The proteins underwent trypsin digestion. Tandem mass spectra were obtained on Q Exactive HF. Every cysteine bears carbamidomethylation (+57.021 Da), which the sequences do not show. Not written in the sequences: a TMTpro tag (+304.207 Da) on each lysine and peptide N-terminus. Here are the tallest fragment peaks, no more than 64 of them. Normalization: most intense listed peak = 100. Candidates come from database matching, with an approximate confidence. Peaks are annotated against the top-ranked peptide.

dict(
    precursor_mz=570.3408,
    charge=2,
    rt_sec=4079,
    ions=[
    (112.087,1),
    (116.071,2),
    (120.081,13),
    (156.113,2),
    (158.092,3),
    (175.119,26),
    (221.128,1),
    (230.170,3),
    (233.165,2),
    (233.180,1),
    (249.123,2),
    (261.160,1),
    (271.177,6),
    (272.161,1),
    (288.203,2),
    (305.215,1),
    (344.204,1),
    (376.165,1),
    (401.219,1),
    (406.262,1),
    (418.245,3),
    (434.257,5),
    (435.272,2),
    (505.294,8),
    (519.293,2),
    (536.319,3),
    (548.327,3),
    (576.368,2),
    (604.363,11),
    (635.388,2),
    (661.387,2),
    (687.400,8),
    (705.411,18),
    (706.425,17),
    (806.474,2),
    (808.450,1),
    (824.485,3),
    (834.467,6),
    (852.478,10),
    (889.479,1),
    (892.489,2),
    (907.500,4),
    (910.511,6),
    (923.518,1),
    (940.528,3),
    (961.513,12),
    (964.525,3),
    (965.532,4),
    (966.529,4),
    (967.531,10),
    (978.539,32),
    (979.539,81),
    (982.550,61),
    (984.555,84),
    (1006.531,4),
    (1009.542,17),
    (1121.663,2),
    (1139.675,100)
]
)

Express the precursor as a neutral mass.
1138.667 Da. Working: subtract the proton mass 1.00728 from the m/z, then multiply by 2.

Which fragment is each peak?
175.119 [y(1)+]; 288.203 [y(2)+]; 435.272 [y(3)+]; 536.319 [y(4)+]; 635.388 [y(5)+]; 706.425 [y(6)+]; 434.257 [b(1)+]; 505.294 [b(2)+]; 604.363 [b(3)+]; 705.411 [b(4)+]; 852.478 [b(5)+]; 158.092 [y(1)-NH3+]; 271.177 [y(2)-NH3+]; 418.245 [y(3)-NH3+]; 519.293 [y(4)-NH3+]; 687.400 [b(4)-H2O+]; 834.467 [b(5)-H2O+]; 406.262 [a(1)+]; 576.368 [a(3)+]; 824.485 [a(5)+]; 1139.675 [precursor+]; 272.161 [internal-AVT]; 112.087 [imm. R-NH3]; 120.081 [imm. F]; 305.215 [whole tag]

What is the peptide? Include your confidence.
EAVTFLR
Confidence: confident

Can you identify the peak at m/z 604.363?
Identity of m/z 604.363: b(3)+ - the first 3 residues (EAV), charge 1+.

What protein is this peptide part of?
Dihydrolipoyllysine-residue succinyltransferase component of 2-oxoglutarate dehydrogenase complex, mitochondrial (Dlst, Q01205), residues 432 to 438.

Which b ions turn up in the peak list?
b1, b2, b3, b4 and b5.

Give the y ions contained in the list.
y1, y2, y3, y4, y5 and y6.